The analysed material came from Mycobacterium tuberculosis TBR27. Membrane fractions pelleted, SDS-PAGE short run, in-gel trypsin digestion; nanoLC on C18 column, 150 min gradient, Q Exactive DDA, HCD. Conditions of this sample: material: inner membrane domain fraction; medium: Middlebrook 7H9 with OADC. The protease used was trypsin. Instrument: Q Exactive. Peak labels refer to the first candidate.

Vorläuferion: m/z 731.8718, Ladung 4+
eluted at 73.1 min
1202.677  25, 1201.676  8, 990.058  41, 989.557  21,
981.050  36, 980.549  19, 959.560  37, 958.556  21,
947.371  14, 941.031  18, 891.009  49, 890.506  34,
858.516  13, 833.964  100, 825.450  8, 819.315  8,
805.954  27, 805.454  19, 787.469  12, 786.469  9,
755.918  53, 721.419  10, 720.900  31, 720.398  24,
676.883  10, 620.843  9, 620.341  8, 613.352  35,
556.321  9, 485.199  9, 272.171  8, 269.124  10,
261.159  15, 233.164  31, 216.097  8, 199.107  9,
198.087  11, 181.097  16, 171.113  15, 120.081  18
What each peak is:
mz,ion
171.113,int(LG)
181.097,int(PT-H2O)
198.087,b3-H2O
199.107,int(PT)
216.097,b3
269.124,b4-H2O
272.171,y2
485.199,b6-H2O
613.352,y5
620.341,y11 2+
620.843,y11 2+ 13C
676.883,y12 2+
720.398,y13 2+
720.900,y13 2+ 13C
755.918,y14 2+
805.454,y15 2+
805.954,y15 2+ 13C
819.315,b10
825.450,y16-NH3 2+
833.964,y16 2+
890.506,y17 2+
891.009,y17 2+ 13C
941.031,y18 2+
947.371,b11
980.549,y19-H2O 2+
981.050,y19-NH3 2+
989.557,y19 2+
990.058,y19 2+ 13C
Candidates: {"AGSADTSGGDQPTLGVASLEVAVLDANRPR": 0.90}
Modifications: none | Elemental formula: C121H202N38O46 | Mass error: -1.9 ppm | Share of listed intensity explained: 76% | Bonds covered: 13 of 29 | Taxon: Mycobacterium tuberculosis | Residues whose order the peaks leave open: A1-S3, A4-D10, E20-D25, A26-R28, P29-R30